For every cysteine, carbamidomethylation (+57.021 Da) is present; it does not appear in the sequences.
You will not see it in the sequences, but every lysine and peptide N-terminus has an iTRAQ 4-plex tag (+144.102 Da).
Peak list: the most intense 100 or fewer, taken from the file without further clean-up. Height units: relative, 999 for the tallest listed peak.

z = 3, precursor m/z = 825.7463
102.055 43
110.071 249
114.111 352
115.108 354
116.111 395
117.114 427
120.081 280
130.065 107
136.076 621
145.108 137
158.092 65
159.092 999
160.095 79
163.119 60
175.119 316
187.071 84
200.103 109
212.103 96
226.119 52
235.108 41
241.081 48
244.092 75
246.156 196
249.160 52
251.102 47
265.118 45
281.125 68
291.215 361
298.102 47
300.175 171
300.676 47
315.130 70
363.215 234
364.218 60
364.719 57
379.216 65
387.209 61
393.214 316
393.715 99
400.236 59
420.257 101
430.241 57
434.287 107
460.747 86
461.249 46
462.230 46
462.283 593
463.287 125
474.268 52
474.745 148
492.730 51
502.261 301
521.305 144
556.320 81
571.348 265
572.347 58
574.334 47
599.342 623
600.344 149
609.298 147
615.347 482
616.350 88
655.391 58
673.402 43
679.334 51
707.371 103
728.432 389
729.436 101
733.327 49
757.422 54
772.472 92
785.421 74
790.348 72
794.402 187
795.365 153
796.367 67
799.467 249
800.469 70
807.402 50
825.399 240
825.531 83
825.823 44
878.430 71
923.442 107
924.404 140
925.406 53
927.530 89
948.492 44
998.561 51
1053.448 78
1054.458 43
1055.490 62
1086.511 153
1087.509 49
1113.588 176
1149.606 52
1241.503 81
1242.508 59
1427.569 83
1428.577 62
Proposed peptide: VEEILAQADYLYESGETEK, 0.99
Mods: only the fixed ones
Elemental formula: C104[13C]6H171N23[15N]2O39
Calculated mass: 2474.2308 Da
Mass error: -5.5 ppm
Intensity explained: 39%
Bond coverage: 14 of 18
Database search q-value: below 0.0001
Species: Mus musculus
Neutral mass: 2474.217 Da
Peak labels:
102.055 imm(E)
114.111 reporter
115.108 reporter
116.111 reporter
117.114 reporter
136.076 imm(Y)
145.108 cleaved tag
291.215 y1+
315.130 int(QAD)
420.257 y2+
462.230 y7++
474.268 a3+
502.261 b3+
521.305 y3+
615.347 b4+
616.350 b4+ isotope
707.371 y5+
728.432 b5+
729.436 b5+ isotope
794.402 y6+
799.467 b6+
800.469 b6+ isotope
923.442 y7+
927.530 b7+
998.561 b8+
1086.511 y8+
1087.509 y8+ isotope
1113.588 b9+

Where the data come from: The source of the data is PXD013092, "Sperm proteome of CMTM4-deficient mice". Source species: Mus musculus. Sample details: material: sperm; itraq mix: Cmtm4 knockout and wild type. Enzymatic digestion was performed using trypsin. Instrument: Q Exactive.